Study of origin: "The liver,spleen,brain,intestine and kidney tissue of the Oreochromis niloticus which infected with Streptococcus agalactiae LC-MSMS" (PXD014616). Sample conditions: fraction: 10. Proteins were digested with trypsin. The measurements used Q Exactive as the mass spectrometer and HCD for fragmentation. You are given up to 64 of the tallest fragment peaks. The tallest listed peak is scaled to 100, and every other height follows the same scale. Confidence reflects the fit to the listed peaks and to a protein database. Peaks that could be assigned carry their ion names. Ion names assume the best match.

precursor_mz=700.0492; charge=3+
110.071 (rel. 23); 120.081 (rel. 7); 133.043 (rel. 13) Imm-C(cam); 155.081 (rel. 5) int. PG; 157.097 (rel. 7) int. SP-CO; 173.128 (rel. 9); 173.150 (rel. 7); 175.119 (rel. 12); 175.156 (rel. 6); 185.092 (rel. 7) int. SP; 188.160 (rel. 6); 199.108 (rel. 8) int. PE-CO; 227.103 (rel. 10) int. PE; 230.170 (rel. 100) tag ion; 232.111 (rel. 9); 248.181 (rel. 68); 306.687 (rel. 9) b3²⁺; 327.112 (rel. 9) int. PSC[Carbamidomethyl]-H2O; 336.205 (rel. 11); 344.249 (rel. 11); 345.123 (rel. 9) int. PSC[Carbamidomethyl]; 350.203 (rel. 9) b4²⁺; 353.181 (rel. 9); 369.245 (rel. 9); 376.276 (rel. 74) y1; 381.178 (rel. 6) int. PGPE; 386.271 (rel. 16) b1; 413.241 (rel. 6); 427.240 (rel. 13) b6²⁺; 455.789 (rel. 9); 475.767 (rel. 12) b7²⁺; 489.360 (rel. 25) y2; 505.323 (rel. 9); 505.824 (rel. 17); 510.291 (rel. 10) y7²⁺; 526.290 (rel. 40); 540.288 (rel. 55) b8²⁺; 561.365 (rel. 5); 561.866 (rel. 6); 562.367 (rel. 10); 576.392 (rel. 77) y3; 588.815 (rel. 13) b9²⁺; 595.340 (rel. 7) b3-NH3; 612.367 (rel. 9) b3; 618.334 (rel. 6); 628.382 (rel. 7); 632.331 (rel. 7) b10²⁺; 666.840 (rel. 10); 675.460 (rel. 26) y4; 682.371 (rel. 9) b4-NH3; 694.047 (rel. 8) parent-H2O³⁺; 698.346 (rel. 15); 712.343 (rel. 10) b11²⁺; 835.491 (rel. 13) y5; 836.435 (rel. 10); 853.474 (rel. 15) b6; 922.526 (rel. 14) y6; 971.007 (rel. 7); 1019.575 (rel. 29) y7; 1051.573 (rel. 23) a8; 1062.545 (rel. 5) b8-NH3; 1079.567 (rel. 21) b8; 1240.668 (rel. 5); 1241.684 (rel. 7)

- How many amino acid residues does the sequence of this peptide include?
  Peptide length = 15 residues.

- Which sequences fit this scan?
  [TMT6plex]-RPESPGPEPSC[Carbamidomethyl]VSLK[TMT6plex]
ID confidence: 0.99

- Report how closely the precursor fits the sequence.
  The calculated m/z is 700.0504, so the error is -1.7 ppm.

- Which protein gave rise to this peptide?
  NACHT domain-containing protein (A0A669C034), residues 105 to 119 (not unique: other genes encoding it, 16).

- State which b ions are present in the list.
  b1, b3, b4, b6, b7, b8, b9, b10 and b11.